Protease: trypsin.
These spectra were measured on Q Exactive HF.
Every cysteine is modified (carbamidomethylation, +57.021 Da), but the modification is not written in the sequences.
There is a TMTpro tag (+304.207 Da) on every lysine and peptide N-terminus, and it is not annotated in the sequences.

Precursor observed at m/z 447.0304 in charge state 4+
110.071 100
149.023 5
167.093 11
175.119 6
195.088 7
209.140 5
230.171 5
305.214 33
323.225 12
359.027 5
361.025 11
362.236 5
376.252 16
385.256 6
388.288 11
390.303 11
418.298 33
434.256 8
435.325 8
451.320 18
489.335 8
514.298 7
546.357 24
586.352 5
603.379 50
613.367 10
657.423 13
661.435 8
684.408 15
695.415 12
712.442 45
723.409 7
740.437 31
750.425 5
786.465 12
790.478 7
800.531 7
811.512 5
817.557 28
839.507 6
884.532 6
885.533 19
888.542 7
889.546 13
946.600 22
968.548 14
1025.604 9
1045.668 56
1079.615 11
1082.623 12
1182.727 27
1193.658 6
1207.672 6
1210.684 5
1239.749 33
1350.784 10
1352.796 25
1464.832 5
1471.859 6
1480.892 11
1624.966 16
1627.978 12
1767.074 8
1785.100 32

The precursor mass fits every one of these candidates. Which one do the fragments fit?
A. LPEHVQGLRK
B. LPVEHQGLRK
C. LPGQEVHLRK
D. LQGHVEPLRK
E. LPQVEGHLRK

The answer is LQGHVEPLRK, option D.

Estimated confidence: very high
Assignments:
y1: 451.320
y4: 817.557
y5: 946.600
y6: 1045.668
y7: 1182.727
y8: 1239.749
y9++: 684.408
b1: 418.298
b2: 546.357
b3: 603.379
b4: 740.437
b5: 839.507
b6: 968.548
y4-NH3: 800.531
y9-NH3: 1350.784
b3-NH3: 586.352
b4-NH3: 723.409
a1: 390.303
a4: 712.442
a5: 811.512
parent: 1785.100
int GH-CO: 167.093
int GH: 195.088
imm. H: 110.071
intact tag: 305.214